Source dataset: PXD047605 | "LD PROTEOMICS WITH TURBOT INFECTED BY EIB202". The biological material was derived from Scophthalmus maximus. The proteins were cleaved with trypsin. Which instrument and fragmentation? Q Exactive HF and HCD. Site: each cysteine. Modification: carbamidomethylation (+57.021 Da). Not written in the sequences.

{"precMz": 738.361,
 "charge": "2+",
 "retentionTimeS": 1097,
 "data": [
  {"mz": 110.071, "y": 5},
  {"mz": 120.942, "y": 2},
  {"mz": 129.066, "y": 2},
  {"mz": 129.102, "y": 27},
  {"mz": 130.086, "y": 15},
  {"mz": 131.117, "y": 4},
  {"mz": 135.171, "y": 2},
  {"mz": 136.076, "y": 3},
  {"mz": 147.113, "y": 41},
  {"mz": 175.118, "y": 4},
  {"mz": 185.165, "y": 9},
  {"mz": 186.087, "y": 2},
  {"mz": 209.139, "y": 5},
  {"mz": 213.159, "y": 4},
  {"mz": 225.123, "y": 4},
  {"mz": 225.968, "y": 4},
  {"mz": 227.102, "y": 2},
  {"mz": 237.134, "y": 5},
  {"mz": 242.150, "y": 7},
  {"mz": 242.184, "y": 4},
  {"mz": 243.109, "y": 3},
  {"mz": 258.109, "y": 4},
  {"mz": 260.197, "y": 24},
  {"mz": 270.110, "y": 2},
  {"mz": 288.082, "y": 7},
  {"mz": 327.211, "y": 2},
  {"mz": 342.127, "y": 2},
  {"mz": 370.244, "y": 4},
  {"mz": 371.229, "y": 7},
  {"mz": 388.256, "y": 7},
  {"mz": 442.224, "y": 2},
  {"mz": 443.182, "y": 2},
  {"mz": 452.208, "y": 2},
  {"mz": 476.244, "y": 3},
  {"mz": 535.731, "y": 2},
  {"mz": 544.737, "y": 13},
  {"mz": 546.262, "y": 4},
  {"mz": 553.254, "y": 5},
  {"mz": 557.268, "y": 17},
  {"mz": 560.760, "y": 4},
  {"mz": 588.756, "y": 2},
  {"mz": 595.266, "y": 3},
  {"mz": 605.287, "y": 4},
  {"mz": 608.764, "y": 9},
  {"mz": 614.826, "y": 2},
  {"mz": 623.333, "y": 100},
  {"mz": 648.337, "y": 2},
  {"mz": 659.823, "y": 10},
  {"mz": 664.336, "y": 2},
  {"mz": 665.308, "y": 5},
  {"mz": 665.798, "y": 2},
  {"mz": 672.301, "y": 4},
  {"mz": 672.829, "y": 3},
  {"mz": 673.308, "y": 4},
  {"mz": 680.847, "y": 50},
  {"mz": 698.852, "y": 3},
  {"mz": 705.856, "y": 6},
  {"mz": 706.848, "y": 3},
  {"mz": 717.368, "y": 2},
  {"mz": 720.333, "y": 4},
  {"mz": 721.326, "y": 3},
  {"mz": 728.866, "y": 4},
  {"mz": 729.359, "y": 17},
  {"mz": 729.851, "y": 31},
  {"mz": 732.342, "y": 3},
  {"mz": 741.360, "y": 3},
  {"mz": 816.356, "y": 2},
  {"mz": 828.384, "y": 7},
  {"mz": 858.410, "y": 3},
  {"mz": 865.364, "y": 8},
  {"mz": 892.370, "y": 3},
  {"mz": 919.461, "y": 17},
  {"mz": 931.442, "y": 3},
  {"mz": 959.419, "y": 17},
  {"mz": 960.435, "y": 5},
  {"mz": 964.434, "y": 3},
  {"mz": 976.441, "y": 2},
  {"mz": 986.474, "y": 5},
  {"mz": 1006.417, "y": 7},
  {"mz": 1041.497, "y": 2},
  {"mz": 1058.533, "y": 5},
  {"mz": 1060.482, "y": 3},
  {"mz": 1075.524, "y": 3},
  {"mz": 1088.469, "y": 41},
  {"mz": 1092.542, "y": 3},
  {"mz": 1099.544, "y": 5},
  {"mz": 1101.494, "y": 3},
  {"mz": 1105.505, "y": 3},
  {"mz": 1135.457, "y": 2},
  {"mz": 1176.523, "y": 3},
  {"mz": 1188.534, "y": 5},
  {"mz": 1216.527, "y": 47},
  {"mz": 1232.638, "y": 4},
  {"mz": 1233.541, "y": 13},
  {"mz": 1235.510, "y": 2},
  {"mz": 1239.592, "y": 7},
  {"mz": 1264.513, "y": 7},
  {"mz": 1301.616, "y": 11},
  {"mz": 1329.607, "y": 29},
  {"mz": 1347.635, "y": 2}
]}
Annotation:
129.102	y1-18
130.086	y1-17
147.113	y1
242.150	internal QL
242.184	y2-18
258.109	internal EQ
260.197	y2
288.082	b3
327.211	internal GIR
370.244	y3-18
371.229	y3-17
388.256	y3
535.731	b10-18^2+
544.737	b10^2+
557.268	b5
608.764	b11^2+
614.826	y11-17^2+
623.333	y11^2+
648.337	y5
665.308	b12^2+
680.847	y12^2+
729.359	precursor-18^2+
729.851	precursor-17^2+
741.360	b7
828.384	b8
919.461	y8
959.419	b9
1058.533	y9-17
1088.469	b10
1188.534	a11
1216.527	b11
1301.616	a12
1329.607	b12
Proposed sequence: DN(deam)GIRPSSMEQLK
P(correct): 99%
Lower-ranked matches: none found
Calculated monoisotopic mass: 1474.7086 Da
Bonds covered: 10 of 12
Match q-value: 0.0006
Measured neutral mass: 1474.707 Da